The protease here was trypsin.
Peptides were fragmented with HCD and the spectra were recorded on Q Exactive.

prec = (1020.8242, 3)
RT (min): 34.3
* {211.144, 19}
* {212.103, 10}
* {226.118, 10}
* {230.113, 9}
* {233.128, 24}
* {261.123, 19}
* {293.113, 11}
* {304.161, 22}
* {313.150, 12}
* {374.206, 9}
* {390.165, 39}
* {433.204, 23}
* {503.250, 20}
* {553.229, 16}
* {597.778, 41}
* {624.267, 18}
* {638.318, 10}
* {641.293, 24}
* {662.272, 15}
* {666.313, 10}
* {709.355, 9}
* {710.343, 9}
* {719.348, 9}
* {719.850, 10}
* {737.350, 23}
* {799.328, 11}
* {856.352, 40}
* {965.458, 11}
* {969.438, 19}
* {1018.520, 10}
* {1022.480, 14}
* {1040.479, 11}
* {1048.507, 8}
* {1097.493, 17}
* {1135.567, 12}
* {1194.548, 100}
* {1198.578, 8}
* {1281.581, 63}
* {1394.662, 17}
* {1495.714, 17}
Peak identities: [(211.144, "b2"), (212.103, "int TQ-18"), (226.118, "int PGA"), (230.113, "int TQ"), (233.128, "int PY-28"), (261.123, "int PY"), (293.113, "int YE"), (304.161, "y2"), (313.150, "int SPGA"), (374.206, "b3"), (390.165, "int PYE"), (433.204, "y3"), (503.250, "b4"), (553.229, "int PYEY"), (597.778, "y11^2"), (624.267, "int PYEYA"), (638.318, "a5"), (641.293, "y12^2"), (662.272, "y5"), (666.313, "b5"), (709.355, "a6"), (737.350, "b6"), (799.328, "y6"), (856.352, "y7"), (965.458, "b8"), (969.438, "y8"), (1022.480, "b9"), (1040.479, "y9"), (1048.507, "y20^2"), (1097.493, "y10"), (1135.567, "b10"), (1194.548, "y11"), (1281.581, "y12"), (1394.662, "y13"), (1495.714, "y14")]
Possible peptides:
* LPYEYALDGISNTQTISPGALGHNDEER (high)
Formula: C132H202N36O48
Mass error: +1.2 ppm
Bonds covered: 20 of 27
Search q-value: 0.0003
Neutral mass: 3059.451 Da
Order not shown by the fragments: L1-P2, L7-D8, S11-Q14, N24-D25, E27-R28